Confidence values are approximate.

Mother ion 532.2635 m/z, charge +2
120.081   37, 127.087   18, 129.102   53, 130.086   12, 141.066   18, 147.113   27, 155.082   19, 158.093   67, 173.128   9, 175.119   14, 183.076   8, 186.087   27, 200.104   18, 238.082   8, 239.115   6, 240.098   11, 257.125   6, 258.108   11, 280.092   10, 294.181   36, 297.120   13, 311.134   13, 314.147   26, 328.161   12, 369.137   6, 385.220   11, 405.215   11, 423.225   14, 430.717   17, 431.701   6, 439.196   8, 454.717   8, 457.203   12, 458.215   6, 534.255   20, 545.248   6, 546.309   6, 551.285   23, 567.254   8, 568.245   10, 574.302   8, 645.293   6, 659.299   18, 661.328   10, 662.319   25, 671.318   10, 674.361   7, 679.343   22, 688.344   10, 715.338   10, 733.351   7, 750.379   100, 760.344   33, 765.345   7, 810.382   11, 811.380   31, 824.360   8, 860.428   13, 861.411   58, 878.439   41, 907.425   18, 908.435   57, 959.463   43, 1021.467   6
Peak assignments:
mz,ion
750.379,y6
158.093,a2
861.411,y7-NH3
129.102,y1-H2O
878.439,y7
120.081,F immonium
294.181,y2
147.113,y1
186.087,b2
314.147,b3
662.319,y5-NH3
551.285,y4
679.343,y5
534.255,y4-NH3
200.104,internal-AQ
430.717,y7-H2O^2
423.225,y3
860.428,y7-H2O
297.120,b3-NH3
130.086,y1-NH3
457.203,internal-AQQE
328.161,internal-QAQ
405.215,y3-H2O
258.108,internal-QE
240.098,internal-QE-H2O
661.328,y5-H2O
733.351,y6-NH3
257.125,internal-QQ
Proposed peptide: NAQAQQEFK (prob. 99%)
Calculated monoisotopic mass: 1062.5094 Da
Precursor error: +2.8 ppm
Share of listed intensity explained: 60%
Cleavages seen: 7 of 8
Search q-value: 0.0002
Protein's organism: Homo sapiens
Measured neutral mass: 1062.512 Da
Residues the ladder does not order: N1-A2

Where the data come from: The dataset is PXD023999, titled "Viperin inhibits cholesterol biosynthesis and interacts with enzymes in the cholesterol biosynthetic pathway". Species: Homo sapiens. Sample details: strain: HEK293T; material: cells; genotype: 3x-FLAG-viperin overexpression; treatment: anti-FLAG pull-down; extract: anti-FLAG immunoprecipitation. Digested with trypsin. Acquisition: HCD on Orbitrap Fusion.